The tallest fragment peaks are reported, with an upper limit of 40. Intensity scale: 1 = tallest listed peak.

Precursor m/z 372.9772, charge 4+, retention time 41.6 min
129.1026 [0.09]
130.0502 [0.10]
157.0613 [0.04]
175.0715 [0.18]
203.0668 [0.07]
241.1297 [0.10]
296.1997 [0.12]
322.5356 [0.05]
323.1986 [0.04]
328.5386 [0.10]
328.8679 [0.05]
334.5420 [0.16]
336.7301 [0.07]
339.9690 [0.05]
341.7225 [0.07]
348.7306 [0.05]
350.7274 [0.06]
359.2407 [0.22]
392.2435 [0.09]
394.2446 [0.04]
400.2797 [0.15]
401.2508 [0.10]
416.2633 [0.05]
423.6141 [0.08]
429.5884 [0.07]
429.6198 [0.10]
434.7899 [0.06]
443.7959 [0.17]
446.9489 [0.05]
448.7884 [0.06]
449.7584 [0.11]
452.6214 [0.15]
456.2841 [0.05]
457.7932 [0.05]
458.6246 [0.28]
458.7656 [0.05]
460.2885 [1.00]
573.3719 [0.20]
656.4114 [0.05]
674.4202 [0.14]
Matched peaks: 175.0715 = a2, 203.0668 = b2, 359.2407 = y3, 429.5884 = b11+++, 449.7584 = b8-H2O++, 458.6246 = y12+++, 458.7656 = b8++, 460.2885 = y4, 573.3719 = y5, 656.4114 = y6-H2O, 674.4202 = y6
Potential peptides: {"DSSKRKLTLTRLA": 0.99}
Calculated monoisotopic mass: 1487.8784 Da
Precursor error: +0.9 ppm
Bonds covered: 7 of 12
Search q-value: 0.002

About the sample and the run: Digestion enzyme: Asp-N. MS instrument: Orbitrap Exploris 480 | fragmentation: HCD.